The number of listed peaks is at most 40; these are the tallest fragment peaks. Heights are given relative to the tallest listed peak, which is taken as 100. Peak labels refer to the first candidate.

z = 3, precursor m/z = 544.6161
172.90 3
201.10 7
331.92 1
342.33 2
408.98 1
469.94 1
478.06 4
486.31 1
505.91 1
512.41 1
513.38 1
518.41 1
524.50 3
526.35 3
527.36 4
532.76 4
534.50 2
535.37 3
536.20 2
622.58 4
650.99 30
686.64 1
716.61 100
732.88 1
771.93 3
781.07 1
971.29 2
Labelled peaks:
172.90	a2+
201.10	b2+
478.06	y14+++
527.36	y10-H2O++
622.58	y12++
650.99	y13++
716.61	y14++
771.93	y15-H2O++
Candidates:
  AEMGGDLDEVVAVAKK [high]
Precursor mass error: +1.7 ppm
Matched intensity: 82%
Bond coverage: 3 of 15
Precursor neutral mass: 1630.826 Da
Residues whose order the peaks leave open: A1-E2, G5-K16

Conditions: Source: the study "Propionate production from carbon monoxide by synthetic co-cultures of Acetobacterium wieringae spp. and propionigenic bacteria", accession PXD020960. Species in the dataset: Acetobacterium wieringae and Anaerotignum neopropionicum DSM 3847. Sample details: strain: Acetobacterium wieringae strain JM + Anaerotignum neopropionicum DSM 3847; material: cell pellet; treatment: carbon monoxide with 20 mM acetate; medium: basal medium with 1 mM formate, 0.1 g/L yeast extract, 20 mM acetate, CO/N2/CO2 (50:30:20) headspace; time: day 15; extract: SDS lysate, in-gel trypsin digest; fraction: gel slice 3. The protein sample was treated with trypsin for digestion. Instrument: LTQ Orbitrap (fragmentation by CID). Fragment masses are of low resolution, good to about 0.5 m/z.